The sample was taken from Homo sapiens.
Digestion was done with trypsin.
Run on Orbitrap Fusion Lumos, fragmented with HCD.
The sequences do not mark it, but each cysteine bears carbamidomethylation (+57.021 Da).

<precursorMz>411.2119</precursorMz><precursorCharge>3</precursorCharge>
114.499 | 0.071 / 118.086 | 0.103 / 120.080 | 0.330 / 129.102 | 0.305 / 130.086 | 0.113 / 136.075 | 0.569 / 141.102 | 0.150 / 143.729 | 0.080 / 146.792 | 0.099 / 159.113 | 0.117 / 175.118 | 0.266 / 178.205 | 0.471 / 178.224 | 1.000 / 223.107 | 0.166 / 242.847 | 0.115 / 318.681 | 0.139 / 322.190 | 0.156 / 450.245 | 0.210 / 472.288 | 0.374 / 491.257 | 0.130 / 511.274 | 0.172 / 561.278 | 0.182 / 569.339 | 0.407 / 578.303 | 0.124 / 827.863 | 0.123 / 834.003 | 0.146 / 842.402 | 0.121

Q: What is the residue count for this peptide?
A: Number of residues: 8.

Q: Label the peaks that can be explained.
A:
* 175.118 = y1 +R
* 322.190 = y2 +F
* 450.245 = y3 +Q
* 578.303 = y4 +Q
* 842.402 = y6 +TY
* 491.257 = b3 +FK(+114.04)T
* 561.278 = y4-NH3
* 120.080 = immonium F
* 136.075 = immonium Y

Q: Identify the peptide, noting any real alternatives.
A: FK(+114.04)TYQQFR
Match confidence: 99%